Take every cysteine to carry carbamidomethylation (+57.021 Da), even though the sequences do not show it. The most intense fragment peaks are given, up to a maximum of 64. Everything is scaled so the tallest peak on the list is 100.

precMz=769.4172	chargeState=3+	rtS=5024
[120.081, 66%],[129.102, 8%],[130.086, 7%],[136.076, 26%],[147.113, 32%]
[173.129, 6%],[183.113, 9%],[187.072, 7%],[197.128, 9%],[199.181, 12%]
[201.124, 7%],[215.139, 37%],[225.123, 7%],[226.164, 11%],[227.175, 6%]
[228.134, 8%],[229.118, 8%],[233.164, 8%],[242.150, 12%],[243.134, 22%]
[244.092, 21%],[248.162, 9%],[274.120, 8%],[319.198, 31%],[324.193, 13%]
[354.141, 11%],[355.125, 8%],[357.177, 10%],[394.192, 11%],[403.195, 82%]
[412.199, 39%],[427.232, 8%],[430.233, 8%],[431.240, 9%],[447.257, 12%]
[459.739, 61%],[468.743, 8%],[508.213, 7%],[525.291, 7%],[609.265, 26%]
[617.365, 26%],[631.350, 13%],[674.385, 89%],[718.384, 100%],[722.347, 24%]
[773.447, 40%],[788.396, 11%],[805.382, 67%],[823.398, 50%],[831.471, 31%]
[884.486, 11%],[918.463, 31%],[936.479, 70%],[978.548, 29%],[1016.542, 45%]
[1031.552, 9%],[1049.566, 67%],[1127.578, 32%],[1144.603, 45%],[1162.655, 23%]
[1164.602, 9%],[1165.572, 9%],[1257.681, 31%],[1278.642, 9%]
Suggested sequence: HTDPGTITLLLQDQVGGLQATK (confident, 99%)
Elemental formula: C100H168N28O34 | Calculated monoisotopic mass: 2305.2278 Da | Share of listed intensity explained: 72% | Backbone bonds with an ion: 16 of 21 | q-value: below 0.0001 | Protein's organism: Solanum lycopersicum
Matched peaks: 129.102 y(1)-H2O, 130.086 y(1)-NH3, 147.113 y(1), 197.128 internal-TI-H2O, 199.181 internal-LL-CO, 215.139 internal-TI, 227.175 internal-LL, 228.134 internal-QV, 242.150 internal-LQ, 244.092 internal-QD, 248.162 y(2), 319.198 y(3), 354.141 b(3), 357.177 internal-LQD, 403.195 b(8)-H2O++, 412.199 b(8)++, 430.233 y(4)-NH3, 447.257 y(4), 459.739 b(9)-H2O++, 468.743 b(9)++, 508.213 b(5), 525.291 b(10)++, 609.265 b(6), 617.365 y(6), 674.385 y(7), 722.347 b(7), 773.447 y(8), 805.382 b(8)-H2O, 823.398 b(8), 884.486 y(9)-NH3, 918.463 b(9)-H2O, 936.479 b(9), 1016.542 y(10), 1031.552 b(10)-H2O, 1049.566 b(10), 1127.578 y(11)-NH3, 1144.603 y(11), 1162.655 b(11), 1257.681 y(12)

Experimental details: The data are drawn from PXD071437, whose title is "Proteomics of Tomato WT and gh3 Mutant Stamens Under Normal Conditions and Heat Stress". Sample source (organism): Solanum lycopersicum. The sample: strain: Micro-Tom; material: stamens from 10 mm floral buds. The sample was digested using trypsin. Mass spectrometer: Q Exactive.